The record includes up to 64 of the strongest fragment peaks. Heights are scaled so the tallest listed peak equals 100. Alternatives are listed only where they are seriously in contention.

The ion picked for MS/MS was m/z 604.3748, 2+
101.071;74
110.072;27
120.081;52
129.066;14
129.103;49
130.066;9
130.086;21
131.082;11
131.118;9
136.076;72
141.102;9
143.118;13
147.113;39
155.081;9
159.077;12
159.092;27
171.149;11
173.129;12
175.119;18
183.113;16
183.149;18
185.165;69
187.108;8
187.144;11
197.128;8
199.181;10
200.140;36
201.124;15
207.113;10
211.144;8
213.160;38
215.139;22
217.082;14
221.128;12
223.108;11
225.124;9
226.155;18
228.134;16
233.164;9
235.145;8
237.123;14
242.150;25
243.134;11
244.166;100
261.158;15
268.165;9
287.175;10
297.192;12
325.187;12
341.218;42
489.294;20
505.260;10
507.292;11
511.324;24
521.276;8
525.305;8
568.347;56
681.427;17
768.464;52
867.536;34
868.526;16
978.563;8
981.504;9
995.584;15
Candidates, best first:
- VLQVSIGPGLPK (99%)
Chemical formula: C56H98N14O15
Precursor error: +1.2 ppm
Backbone bonds with an ion: 8 of 11
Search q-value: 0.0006
Fragment annotation:
* 101.071 = immonium Q
* 129.103 = y(1)-H2O
* 130.086 = y(1)-NH3
* 147.113 = y(1)
* 185.165 = a(2)
* 213.160 = b(2)
* 226.155 = y(2)-H2O
* 244.166 = y(2)
* 268.165 = int. IGP
* 325.187 = int. IGPG
* 341.218 = b(3)
* 489.294 = y(10)-H2O 2+
* 511.324 = y(5)
* 568.347 = y(6)
* 681.427 = y(7)
* 768.464 = y(8)
* 867.536 = y(9)
* 978.563 = y(10)-NH3
* 995.584 = y(10)

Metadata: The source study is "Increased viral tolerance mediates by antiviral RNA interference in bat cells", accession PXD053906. Source species: Pteropus alecto. Sample conditions: strain: PaKi (bat kidney cell line); material: cell lysate immunoprecipitate; treatment: Sindbis virus (SINV-GFP) infection; dose: MOI 0.5; time: 24 h post infection; extract: IgG control pull-down. The digesting enzyme was trypsin. MS instrument: Q Exactive HF | fragmentation: HCD.